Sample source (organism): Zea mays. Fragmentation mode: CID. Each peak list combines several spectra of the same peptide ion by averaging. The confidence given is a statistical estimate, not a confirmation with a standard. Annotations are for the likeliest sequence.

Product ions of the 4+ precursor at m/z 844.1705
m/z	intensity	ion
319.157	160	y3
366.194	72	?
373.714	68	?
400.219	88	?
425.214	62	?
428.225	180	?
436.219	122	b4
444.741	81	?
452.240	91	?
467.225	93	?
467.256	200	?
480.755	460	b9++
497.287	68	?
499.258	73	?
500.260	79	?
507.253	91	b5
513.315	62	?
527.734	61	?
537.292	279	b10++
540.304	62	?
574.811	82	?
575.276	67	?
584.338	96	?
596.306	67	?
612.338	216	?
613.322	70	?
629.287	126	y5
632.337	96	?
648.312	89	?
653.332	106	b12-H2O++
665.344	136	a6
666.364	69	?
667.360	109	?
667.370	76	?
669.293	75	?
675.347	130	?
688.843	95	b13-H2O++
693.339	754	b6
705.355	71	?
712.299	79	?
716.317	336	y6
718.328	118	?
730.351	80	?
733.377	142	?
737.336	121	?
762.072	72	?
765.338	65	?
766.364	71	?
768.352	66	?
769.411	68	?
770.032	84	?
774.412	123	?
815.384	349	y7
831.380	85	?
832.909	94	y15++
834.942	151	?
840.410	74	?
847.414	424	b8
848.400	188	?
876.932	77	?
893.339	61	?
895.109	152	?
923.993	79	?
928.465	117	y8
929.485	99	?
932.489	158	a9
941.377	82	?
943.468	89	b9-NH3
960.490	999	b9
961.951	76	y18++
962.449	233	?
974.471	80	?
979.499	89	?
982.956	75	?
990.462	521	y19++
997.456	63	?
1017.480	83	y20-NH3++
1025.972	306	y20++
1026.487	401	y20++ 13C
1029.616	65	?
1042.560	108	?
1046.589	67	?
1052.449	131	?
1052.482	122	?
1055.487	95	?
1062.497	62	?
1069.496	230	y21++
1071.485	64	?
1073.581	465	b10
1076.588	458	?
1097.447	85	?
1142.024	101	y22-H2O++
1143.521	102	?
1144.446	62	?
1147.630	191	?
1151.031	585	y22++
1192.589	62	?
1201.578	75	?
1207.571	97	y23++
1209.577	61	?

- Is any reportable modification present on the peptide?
  None to report.

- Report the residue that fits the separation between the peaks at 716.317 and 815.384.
  Measured gap 99.067 versus residue mass 99.068: a match to valine (V).

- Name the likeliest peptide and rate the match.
  LNHAAWPGLIYSAGGNSTGHEAQLLVSYFGDK, 99%